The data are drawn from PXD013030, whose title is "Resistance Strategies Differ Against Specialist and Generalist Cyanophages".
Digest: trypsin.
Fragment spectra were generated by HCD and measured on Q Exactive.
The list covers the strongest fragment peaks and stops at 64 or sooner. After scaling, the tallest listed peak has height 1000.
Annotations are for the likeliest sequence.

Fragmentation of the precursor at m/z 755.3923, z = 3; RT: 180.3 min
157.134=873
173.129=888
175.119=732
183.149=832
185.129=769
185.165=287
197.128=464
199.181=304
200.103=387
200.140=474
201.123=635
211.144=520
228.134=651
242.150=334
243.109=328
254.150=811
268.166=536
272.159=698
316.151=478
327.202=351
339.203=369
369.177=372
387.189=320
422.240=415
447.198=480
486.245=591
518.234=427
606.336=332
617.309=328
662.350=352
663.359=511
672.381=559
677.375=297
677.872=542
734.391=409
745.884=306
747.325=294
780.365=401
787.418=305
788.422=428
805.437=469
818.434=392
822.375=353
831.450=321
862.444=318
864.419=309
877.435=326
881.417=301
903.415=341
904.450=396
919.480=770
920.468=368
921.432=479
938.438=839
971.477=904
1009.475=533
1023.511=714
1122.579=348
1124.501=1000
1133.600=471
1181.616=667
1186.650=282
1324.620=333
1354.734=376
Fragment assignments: y5 606.336 | y6 677.375 | y7 805.437 | y13^2 672.381 | b7 822.375
Proposed sequence: [+57.0215]-ETYNSLGVPIGATVQAIQAM[+15.9949]K
Match probability: 35%